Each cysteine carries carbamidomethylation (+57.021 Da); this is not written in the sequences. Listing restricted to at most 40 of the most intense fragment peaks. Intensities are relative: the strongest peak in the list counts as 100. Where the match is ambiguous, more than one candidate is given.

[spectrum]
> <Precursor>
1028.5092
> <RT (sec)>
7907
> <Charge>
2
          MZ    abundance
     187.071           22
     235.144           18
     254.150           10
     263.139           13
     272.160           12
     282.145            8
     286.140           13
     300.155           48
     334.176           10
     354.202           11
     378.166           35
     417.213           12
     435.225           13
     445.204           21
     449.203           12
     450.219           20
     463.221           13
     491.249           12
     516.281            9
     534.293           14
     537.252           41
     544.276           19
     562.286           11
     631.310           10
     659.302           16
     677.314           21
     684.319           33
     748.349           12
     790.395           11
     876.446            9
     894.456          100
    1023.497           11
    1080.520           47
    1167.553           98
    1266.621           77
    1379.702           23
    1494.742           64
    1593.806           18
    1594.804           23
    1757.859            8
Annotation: y4 at 450.219 | y5 +S at 537.252 | y6 +F at 684.319 | y8 +PL at 894.456 | y9 +E at 1023.497 | y10 +G at 1080.520 | y11 +S at 1167.553 | y12 +V at 1266.621 | y13 +I at 1379.702 | y14 +D at 1494.742 | y15 +V at 1593.806 | b2 +EG at 187.071 | b3 +I at 300.155 | b4 +Y at 463.221 | b5 +V at 562.286 | b6 +D at 677.314 | b7 +I at 790.395 | y8-18 at 876.446 | b3-18 at 282.145 | b4-18 at 445.204 | b5-18 at 544.276 | b6-18 at 659.302 | a3 at 272.160 | a4 at 435.225 | a5 at 534.293 | YV-28 internal at 235.144 | YV internal at 263.139 | GIY internal at 334.176 | YVD internal at 378.166 | IYVD internal at 491.249 | y15+i at 1594.804
Sequences that fit:
1. EGIYVDIVSGEPLFSSTDK (99%)
Modifications: none
Monoisotopic mass: 2055.0048 Da
Precursor mass error: -0.5 ppm
Cleavages seen: 13 of 18
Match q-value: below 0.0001
Protein: peptide-methionine (R)-S-oxide reductase (B9G79_11955, A0A1Z3N9U3)
Residues: 62-80
Protein's organism: Bdellovibrio bacteriovorus
Precursor neutral mass: 2055.004 Da
Stretches of unproven order: E1-G2, P12-L13, S16-K19

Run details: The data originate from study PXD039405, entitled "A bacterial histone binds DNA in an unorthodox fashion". Recorded for this sample: organism: Bdellovibrio bacteriovorus; material: cells; extract: whole cell extract; method: Q Exactive, HCD, 120 min gradient. Proteins were subjected to digestion with trypsin. Fragmented using HCD.